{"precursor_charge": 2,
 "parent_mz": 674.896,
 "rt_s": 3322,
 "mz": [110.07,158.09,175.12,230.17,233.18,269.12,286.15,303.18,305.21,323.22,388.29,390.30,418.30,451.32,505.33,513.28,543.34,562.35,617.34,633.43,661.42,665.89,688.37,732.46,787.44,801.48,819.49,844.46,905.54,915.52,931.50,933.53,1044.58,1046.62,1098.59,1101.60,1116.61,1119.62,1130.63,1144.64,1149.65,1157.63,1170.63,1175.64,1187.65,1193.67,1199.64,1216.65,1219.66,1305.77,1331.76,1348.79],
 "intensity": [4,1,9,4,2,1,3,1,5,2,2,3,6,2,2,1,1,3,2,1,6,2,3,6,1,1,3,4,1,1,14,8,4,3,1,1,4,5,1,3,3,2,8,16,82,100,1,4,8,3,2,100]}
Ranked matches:
  (+304.21)-LSGVASNIQR, 0.99
Chemical formula: C51[13C]7H102N16[15N]2O18
Bond coverage: 9 of 9
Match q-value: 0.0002
Observed mass: 1347.777 Da
Residues the ladder does not order: none
Matched peaks:
* 1348.79 = precursor
* 931.50 = y9
* 175.12 = y1
* 933.53 = b7
* 661.42 = b4
* 418.30 = b1
* 732.46 = b5
* 305.21 = cleaved tag
* 844.46 = y8
* 819.49 = b6
* 562.35 = b3
* 390.30 = a1
* 688.37 = y6
* 286.15 = y2-17
* 1046.62 = b8
* 665.89 = precursor-18^2+
* 505.33 = b2
* 617.34 = y5
* 513.28 = y4-17
* 801.48 = b6-18
* 633.43 = a4
* 787.44 = y7
* 158.09 = y1-17
* 303.18 = y2
* 915.52 = b7-18
* 905.54 = a7

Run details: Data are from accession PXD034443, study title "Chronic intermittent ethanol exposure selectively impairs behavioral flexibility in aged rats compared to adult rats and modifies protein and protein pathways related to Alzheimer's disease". Sampled organism(s): Rattus norvegicus. The sample: material: hippocampus; time: young adult (8 weeks old at start); tmt mix: ethanol gavage and water gavage rats; fraction: 8. The digestion used trypsin. The data come from Q Exactive HF.